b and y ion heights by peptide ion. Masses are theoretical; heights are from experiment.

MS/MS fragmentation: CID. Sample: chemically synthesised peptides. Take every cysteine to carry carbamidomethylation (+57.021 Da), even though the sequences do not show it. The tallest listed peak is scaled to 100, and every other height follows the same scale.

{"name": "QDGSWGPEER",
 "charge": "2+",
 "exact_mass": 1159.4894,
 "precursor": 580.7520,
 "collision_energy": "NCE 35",
 "data": [[1032.438,1,"y9"],[986.385,2,"b9"],[917.411,11,"y8"],[860.390,4,"y7"],[857.342,3,"b8"],[773.358,30,"y6"],[728.300,2,"b7"],[631.247,2,"b6"],[587.278,100,"y5"],[574.226,7,"b5"],[530.257,31,"y4"],[516.723,4,"y9(2+)"],[459.209,5,"y8(2+)"],[433.204,2,"y3"],[430.698,3,"y7(2+)"],[388.146,4,"b4"],[387.182,3,"y6(2+)"],[304.162,10,"y2"],[301.114,1,"b3"],[294.143,1,"y5(2+)"],[244.093,3,"b2"],[175.119,2,"y1"]]}

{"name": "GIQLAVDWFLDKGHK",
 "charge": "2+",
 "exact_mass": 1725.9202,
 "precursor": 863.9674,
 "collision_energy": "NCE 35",
 "data": [[1669.906,1,"y14"],[1580.822,6,"b14"],[1556.822,1,"y13"],[1443.763,8,"b13"],[1428.763,12,"y12"],[1386.742,4,"b12"],[1315.679,31,"y11"],[1258.647,24,"b11"],[1244.642,48,"y10"],[1145.574,58,"y9"],[1143.620,9,"b10"],[1030.547,100,"y8"],[1030.536,100,"b9"],[883.467,12,"b8"],[844.468,25,"y7"],[835.457,17,"y14(2+)"],[790.915,32,"b14(2+)"],[778.915,14,"y13(2+)"],[722.385,2,"b13(2+)"],[714.885,18,"y12(2+)"],[697.399,29,"y6"],[697.388,29,"b7"],[693.874,2,"b12(2+)"],[658.343,5,"y11(2+)"],[622.825,2,"y10(2+)"],[584.315,11,"y5"],[582.361,17,"b6"],[573.291,1,"y9(2+)"],[515.777,3,"y8(2+)"],[483.293,17,"b5"],[469.288,33,"y4"],[412.255,7,"b4"],[341.193,9,"y3"],[299.171,11,"b3"],[284.172,2,"y2"]]}

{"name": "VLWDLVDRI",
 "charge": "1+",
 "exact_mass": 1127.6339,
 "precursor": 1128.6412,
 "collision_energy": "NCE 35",
 "data": [[1029.573,2,"y8"],[997.547,37,"b8"],[916.489,5,"y7"],[841.445,3,"b7"],[730.409,6,"y6"],[726.419,7,"b6"],[627.350,12,"b5"],[615.382,100,"y5"],[514.266,8,"b4"],[502.298,34,"y4"],[403.230,3,"y3"],[399.239,1,"b3"]]}

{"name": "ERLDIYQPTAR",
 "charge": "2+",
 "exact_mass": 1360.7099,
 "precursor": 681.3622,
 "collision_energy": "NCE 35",
 "data": [[1232.675,1,"y10"],[1187.605,9,"b10"],[1116.568,2,"b9"],[1076.573,18,"y9"],[1015.521,1,"b8"],[963.489,11,"y8"],[918.468,27,"b7"],[848.462,79,"y7"],[790.409,6,"b6"],[735.378,24,"y6"],[627.346,7,"b5"],[616.841,100,"y10(2+)"],[594.306,1,"b10(2+)"],[572.315,9,"y5"],[558.788,1,"b9(2+)"],[538.790,1,"y9(2+)"],[514.262,54,"b4"],[508.264,1,"b8(2+)"],[482.248,2,"y8(2+)"],[459.738,2,"b7(2+)"],[444.257,25,"y4"],[399.235,3,"b3"],[395.708,1,"b6(2+)"],[368.193,1,"y6(2+)"],[347.204,1,"y3"],[314.177,1,"b5(2+)"],[286.151,6,"b2"],[246.156,1,"y2"]]}

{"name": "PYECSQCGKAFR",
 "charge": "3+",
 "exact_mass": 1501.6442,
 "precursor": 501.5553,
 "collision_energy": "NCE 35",
 "data": [[1242.535,1,"y10"],[1181.471,1,"b10"],[1113.493,1,"y9"],[1110.434,1,"b9"],[982.339,1,"b8"],[953.462,2,"y8"],[925.318,1,"b7"],[866.430,1,"y7"],[765.287,1,"b6"],[738.372,5,"y6"],[703.303,76,"y11(2+)"],[664.774,1,"b11(2+)"],[637.229,1,"b5"],[621.771,100,"y10(2+)"],[591.239,1,"b10(2+)"],[578.341,7,"y5"],[557.250,22,"y9(2+)"],[550.197,2,"b4"],[521.319,1,"y4"],[477.235,7,"y8(2+)"],[433.719,1,"y7(2+)"],[393.224,8,"y3"],[390.166,6,"b3"],[369.689,3,"y6(2+)"],[322.187,2,"y2"],[289.674,2,"y5(2+)"],[261.163,11,"y4(2+)"],[261.123,11,"b2"],[175.119,1,"y1"]]}